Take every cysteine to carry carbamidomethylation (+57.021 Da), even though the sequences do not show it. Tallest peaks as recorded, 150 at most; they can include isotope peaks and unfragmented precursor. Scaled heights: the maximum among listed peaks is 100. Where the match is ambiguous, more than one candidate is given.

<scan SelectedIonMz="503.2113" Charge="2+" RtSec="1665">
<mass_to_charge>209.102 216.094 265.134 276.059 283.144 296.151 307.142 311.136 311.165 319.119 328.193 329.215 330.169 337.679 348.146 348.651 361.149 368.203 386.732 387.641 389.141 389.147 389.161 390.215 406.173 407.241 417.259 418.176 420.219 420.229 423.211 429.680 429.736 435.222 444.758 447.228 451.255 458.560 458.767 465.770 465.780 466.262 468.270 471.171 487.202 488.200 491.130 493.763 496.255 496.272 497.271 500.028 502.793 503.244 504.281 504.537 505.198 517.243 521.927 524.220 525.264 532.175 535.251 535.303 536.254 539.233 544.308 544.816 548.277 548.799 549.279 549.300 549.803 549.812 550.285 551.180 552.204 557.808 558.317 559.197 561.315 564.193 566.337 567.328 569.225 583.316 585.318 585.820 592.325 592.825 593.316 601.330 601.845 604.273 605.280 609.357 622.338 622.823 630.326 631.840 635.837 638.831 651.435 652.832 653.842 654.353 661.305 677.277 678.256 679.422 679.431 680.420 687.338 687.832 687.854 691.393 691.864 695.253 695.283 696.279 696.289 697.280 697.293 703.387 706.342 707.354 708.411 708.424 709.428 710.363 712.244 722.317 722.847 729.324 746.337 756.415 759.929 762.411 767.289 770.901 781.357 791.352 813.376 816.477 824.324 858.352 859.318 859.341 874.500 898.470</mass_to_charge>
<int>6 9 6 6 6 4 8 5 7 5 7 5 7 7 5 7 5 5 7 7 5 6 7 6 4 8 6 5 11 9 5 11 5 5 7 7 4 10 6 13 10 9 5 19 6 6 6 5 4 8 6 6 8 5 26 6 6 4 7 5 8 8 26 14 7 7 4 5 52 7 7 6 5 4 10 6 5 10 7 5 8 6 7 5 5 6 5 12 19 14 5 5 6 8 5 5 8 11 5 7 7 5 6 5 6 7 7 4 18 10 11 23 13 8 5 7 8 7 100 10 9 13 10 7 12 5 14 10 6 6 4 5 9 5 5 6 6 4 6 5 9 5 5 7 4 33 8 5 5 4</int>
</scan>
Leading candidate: FYCDICK (prob. 98%)
Mods: only the fixed ones | Chemical formula: C44H64N10O13S2 | Error: -1.5 ppm | Share of listed intensity explained: 22% | Cleavages seen: 6 of 6 | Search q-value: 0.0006 | Protein match: Uncharacterized protein (NEF87_003476, A0ABY6HX84) | Taxon: Candidatus Lokiarchaeum | Observed mass: 1004.408 Da | Residues whose order the peaks leave open: none
Annotation: 283.144 [a2+] | 307.142 [y2+] | 311.136 [b2+] | 348.146 [y5++] | 389.147 [internal CDI] | 420.229 [y3+] | 429.680 [y6++] | 471.171 [b3+] | 517.243 [y4-H2O+] | 535.251 [y4+] | 536.254 [y4+ isotope] | 677.277 [y5-H2O+] | 678.256 [y5-NH3+] | 695.283 [y5+] | 696.289 [y5+ isotope] | 858.352 [y6+] | 859.318 [b6+]

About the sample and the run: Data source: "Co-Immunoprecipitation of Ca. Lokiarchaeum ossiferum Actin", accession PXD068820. organism=Candidatus Lokiarchaeum ossiferum. Recorded for this sample: material: formaldehyde-crosslinked cell lysate; treatment: anti-Lokiactin antibody pull-down; extract: immunoprecipitation, on-bead digest. Cleaved with trypsin. Run on timsTOF HT.